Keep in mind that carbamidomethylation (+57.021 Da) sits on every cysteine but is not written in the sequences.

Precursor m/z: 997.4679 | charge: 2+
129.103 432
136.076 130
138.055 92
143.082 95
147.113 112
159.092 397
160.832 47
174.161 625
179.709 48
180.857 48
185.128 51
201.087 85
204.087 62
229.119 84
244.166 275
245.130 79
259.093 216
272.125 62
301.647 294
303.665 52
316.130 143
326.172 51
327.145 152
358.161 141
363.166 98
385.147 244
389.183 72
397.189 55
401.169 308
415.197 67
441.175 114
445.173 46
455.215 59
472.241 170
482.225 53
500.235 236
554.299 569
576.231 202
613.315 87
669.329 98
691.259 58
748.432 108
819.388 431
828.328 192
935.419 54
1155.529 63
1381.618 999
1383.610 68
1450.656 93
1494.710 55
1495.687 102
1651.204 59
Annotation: {"129.103": "y_1-H2O", "136.076": "immonium Y", "143.082": "b_2", "147.113": "y_1", "272.125": "b_3", "326.172": "PEV internal", "358.161": "EEV internal", "401.169": "b_4", "455.215": "PEVE internal", "472.241": "a_5", "482.225": "b_5-H2O", "500.235": "b_5", "554.299": "y_4", "613.315": "b_6", "669.329": "y_5", "1155.529": "y_9", "1381.618": "y_11", "1494.710": "y_12"}
Putative IDs: {"AAEEVLPEVEEEDPFYK": "confident"}
Formula: C90H132N18O33
Calculated monoisotopic mass: 1992.9204 Da
Matched intensity: 44%
Bond coverage: 9 of 16
Species: Xenopus laevis
Measured neutral mass: 1992.921 Da
Cleavage: one end was not made by the enzyme
Stretches of unproven order: P7-E8, V9-E12, P14-Y16

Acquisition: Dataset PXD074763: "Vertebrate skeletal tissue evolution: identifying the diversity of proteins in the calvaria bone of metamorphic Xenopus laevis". The sample originates from Xenopus laevis. The protease here was trypsin. Acquired on Q Exactive HF-X. Where isotope peaks gave a fragment's charge, it was converted to its singly charged m/z.